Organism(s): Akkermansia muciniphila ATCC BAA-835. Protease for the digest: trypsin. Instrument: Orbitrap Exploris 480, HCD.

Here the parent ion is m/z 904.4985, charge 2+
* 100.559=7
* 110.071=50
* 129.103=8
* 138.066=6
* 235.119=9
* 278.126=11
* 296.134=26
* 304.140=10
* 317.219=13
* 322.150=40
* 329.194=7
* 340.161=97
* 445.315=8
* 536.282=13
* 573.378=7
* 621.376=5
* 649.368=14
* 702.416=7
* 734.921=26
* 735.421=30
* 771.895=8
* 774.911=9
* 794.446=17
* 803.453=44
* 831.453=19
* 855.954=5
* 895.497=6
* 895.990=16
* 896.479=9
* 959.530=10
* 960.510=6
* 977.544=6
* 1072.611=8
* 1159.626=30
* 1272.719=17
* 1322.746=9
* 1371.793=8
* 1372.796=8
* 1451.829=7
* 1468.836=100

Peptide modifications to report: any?
No, none to report.

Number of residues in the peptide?
Its length is 16 residues.

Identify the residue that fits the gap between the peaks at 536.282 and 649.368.
The observed gap, 113.086, agrees with the residue mass of leucine or isoleucine (L/I), 113.084.

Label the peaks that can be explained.
y3 +GIK	317.22
y4 +K	445.32
y5 +Q	573.38
y6 +E	702.42
y7 +E	831.45
y8 +Q	959.53
y9 +L	1072.61
y10 +S	1159.63
y11 +I	1272.72
y12 +V	1371.79
y13 +P	1468.84
y13²⁺	734.92
y14²⁺ +H	803.45
b3 +TTH	340.16
b5 +PV	536.28
b6 +I	649.37
b9 +SLQ	977.54
b14²⁺	774.91
y1-H2O	129.10
y13-NH3	1451.83
y14-H2O²⁺	794.45
b3-H2O	322.15
b9-NH3	960.51
a6	621.38
precursor-H2O²⁺	895.50
precursor-NH3²⁺	895.99
internal HP	235.12
H immonium	110.07
y13²⁺+i	735.42
y12+i	1372.80

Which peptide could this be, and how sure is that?
TTHPVISLQEEQKGIK
How sure: 99%
Runners-up: n/a

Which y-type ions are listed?
y3, y4, y5, y6, y7, y8, y9, y10, y11, y12, y13 and y14.

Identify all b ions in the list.
b3, b5, b6, b9 and b14.

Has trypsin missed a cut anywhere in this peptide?
The count is 1, after K13.

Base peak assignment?
That peak, m/z 1468.836, is y13: the last 13 residues (PVISLQEEQKGIK), charge 1+.